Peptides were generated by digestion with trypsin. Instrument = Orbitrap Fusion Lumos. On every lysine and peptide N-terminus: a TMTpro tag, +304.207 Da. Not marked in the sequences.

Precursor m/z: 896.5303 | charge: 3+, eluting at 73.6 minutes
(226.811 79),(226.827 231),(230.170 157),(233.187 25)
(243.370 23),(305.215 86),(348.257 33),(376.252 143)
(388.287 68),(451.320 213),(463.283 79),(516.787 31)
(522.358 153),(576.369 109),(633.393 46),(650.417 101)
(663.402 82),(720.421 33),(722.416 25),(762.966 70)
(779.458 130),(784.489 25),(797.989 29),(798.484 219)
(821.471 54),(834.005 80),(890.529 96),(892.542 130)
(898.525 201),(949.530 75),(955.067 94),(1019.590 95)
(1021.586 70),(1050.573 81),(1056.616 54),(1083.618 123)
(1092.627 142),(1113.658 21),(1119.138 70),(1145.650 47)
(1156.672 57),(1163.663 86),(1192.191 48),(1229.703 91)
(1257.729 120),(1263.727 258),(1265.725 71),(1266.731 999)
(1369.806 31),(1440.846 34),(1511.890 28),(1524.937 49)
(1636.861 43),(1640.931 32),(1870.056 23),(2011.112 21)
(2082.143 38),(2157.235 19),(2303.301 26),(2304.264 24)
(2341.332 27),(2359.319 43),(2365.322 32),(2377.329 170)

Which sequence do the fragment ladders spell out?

Converting the precursor at m/z 896.5303 (3+) to neutral mass gives 2686.569 Da.

The y ladder begins at 19.018 (water plus a proton) and is read from the C-terminus:
y1 451.320: +432.302 = K(+304.21)
y2 522.358: +71.038 = A
y3 650.417: +128.059 = Q
y4 779.458: +129.041 = E
y5 892.542: +113.084 = L/I
y6 1021.586: +129.044 = E
y7 1092.627: +71.041 = A
y8 1524.937: +432.310 = K(+304.21)
Gap between the last y ion and the whole peptide (MH+): 1162.64 = a gap of unknown composition

With a proton (1.007) as the starting point, the b ladder from the N-terminus reads:
b1 376.252: +375.245 = A with the terminal +304.21
b2 463.283: +87.031 = S
b3 576.369: +113.086 = L/I
b4 663.402: +87.033 = S
b5 720.421: +57.019 = G
b6 821.471: +101.050 = T
b7 949.530: +128.059 = Q
b8 1050.573: +101.043 = T
b9 1163.663: +113.090 = L/I

Match: ASLSGTQTIKAELEQAK, calculated mass 2686.569 Da. These steps cannot tell L from I.

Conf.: firm
Fragment annotation: 798.48: b10++, 451.32: y1, 898.53: b12++, 522.36: y2, 376.25: b1, 1092.63: y7, 779.46: y4, 892.54: y5, 1083.62: b15++, 576.37: b3, 650.42: y3, 890.53: precursor-H2O+++, 1019.59: b14++, 955.07: b13++, 305.22: intact tag, 1163.66: b9, 663.40: b4, 1050.57: b8, 834.01: b11++, 463.28: b2, 949.53: b7, 762.97: y8++, 1021.59: y6, 1119.14: b16++, 1156.67: y16++, 821.47: b6, 1056.62: y14++, 1524.94: y8, 1145.65: b9-H2O, 633.39: y3-NH3, 720.42: b5, 348.26: a1